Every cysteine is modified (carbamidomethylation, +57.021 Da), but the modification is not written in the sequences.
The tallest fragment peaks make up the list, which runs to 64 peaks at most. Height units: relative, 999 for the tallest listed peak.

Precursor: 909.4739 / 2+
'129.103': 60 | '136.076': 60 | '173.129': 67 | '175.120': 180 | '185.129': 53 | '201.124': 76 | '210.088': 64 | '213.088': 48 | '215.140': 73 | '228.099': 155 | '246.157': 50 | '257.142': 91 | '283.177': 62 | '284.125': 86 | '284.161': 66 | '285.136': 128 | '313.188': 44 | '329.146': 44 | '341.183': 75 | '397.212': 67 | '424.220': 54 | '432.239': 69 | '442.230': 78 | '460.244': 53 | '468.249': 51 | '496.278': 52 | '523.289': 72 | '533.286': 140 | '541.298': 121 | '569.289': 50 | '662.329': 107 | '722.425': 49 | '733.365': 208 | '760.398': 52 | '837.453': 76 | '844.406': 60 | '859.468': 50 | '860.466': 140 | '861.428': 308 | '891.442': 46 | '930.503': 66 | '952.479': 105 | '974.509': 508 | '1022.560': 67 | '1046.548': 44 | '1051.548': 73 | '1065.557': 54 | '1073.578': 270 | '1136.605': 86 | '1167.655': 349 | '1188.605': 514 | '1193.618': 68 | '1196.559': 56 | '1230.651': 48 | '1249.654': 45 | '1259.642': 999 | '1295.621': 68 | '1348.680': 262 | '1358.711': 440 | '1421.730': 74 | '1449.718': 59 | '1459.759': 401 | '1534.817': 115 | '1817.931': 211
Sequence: GTSLTVADVLQAETWAR, secure, 99%
Formula: C79H128N22O27; Theoretical neutral mass: 1816.9319 Da; Intensity explained: 60%; Bonds covered: 13 of 16; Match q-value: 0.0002; Protein: 1-deoxy-D-xylulose 5-phosphate reductoisomerase (dxr, A0ABY3YXB5); Location: 391-407; Observed mass: 1816.933 Da; Stretches of unproven order: G1-L4
Assignments:
- 1259.642: y11
- 1188.605: y10
- 974.509: y8
- 1358.711: y12
- 1459.759: y13
- 861.428: y7
- 1073.578: y9
- 733.365: y6
- 175.120: y1
- 228.099: b3-18
- 533.286: y4
- 541.298: b6-18
- 662.329: y5
- 442.230: b5-18
- 201.124: internal-SL
- 341.183: b4-18
- 215.140: internal-LT
- 432.239: y3
- 173.129: internal-SL-28
- 844.406: y7-17
- 460.244: b5
- 246.157: y2
- 329.146: internal-QAE
- 313.188: internal-LQA

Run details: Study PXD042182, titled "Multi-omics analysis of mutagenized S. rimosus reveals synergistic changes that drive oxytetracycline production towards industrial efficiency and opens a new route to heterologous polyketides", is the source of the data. Taxonomy: Streptomyces rimosus subsp. rimosus. Proteolysis was carried out with trypsin. What were the spectra measured on? Q Exactive HF. Charge deconvolution was applied to those fragments whose charge was readable.